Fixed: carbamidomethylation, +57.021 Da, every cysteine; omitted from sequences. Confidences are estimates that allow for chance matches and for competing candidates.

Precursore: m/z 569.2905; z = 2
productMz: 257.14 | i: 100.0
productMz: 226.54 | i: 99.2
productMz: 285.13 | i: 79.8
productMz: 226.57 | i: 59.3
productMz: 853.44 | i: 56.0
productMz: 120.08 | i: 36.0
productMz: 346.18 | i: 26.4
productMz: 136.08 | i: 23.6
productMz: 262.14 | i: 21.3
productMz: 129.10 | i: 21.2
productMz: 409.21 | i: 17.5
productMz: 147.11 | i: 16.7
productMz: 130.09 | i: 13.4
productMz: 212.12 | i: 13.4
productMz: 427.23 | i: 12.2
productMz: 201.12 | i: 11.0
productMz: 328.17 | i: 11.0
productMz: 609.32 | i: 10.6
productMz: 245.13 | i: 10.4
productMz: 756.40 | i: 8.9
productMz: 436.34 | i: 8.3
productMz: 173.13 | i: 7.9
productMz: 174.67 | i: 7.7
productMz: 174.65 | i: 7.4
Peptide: HFPFTVFDK (prob. 99%)
Molecular formula: C57H76N12O13
Precursor error: +0.8 ppm
Explained intensity: 68%
Bond coverage: 6 of 8
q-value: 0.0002
Measured neutral mass: 1136.566 Da
Stretches of unproven order: H1-F2, T5-V6
What each peak is:
| m/z | ion |
|---|---|
| 120.08 | imm(F) |
| 129.10 | y1-H2O |
| 130.09 | y1-NH3 |
| 147.11 | y1 |
| 173.13 | TV-CO internal |
| 201.12 | TV internal |
| 245.13 | FP internal |
| 257.14 | a2 |
| 262.14 | y2 |
| 285.13 | b2 |
| 328.17 | PFT-H2O internal |
| 346.18 | PFT internal |
| 409.21 | y3 |
| 427.23 | y7++ |
| 609.32 | y5 |
| 756.40 | y6 |
| 853.44 | y7 |

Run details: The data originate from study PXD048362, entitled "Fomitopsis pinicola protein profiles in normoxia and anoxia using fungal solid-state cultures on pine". Source organism: Fomitopsis pinicola. The protease used was trypsin. Data were collected on Orbitrap Exploris 480.